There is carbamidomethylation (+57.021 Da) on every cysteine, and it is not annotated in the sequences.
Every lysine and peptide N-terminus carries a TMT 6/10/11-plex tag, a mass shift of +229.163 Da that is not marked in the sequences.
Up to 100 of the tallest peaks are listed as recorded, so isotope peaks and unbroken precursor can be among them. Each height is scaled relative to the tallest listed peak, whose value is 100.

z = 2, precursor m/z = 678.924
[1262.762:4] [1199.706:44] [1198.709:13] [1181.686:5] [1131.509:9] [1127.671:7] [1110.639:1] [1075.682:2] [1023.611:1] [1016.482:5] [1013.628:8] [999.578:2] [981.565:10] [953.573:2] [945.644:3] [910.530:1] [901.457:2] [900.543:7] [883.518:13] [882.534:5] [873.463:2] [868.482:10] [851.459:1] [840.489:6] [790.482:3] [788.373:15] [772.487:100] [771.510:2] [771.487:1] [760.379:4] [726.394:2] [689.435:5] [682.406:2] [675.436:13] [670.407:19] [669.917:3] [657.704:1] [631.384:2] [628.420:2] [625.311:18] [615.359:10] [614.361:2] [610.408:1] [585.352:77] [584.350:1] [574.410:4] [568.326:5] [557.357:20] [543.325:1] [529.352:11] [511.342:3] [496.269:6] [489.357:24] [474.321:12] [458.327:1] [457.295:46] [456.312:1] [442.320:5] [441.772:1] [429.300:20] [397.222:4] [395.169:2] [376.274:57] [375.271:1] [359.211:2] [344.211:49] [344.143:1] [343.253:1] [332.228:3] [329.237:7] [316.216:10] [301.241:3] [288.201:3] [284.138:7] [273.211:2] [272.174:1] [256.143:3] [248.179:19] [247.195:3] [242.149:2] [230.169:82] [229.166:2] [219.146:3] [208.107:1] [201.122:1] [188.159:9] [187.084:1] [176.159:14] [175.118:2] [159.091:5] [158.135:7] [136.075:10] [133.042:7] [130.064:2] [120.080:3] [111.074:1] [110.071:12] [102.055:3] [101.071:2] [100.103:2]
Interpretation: NLQPWLK, confident, 99%
Monoisotopic mass: 1355.8331 Da
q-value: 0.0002
Protein match: Uncharacterized protein (NEMVEDRAFT_v1g245614, A7SJ78)
Order not fixed by the main ion series: none
Annotation: 101.071 (imm(Q)) | 159.091 (imm(W)) | 230.169 (tag ion) | 242.149 (internal-LQ) | 256.143 (internal-PW-CO) | 284.138 (internal-PW) | 316.216 (a1) | 344.211 (b1) | 376.274 (y1) | 397.222 (internal-PWL) | 429.300 (a2) | 457.295 (b2) | 489.357 (y2) | 557.357 (a3) | 568.326 (b3-NH3) | 585.352 (b3) | 669.917 (precursor-H2O(2+)) | 670.407 (precursor-NH3(2+)) | 675.436 (y3) | 682.406 (b4) | 772.487 (y4) | 840.489 (a5) | 851.459 (b5-NH3) | 868.482 (b5) | 883.518 (y5-NH3) | 900.543 (y5) | 953.573 (a6) | 981.565 (b6) | 1013.628 (y6)

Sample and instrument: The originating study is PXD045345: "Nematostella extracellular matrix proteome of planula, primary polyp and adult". Sample source (organism): Nematostella vectensis. Experimental condition: material: decellularized mesoglea (extracellular matrix). Digestion enzyme: trypsin. What were the spectra measured on? Q Exactive.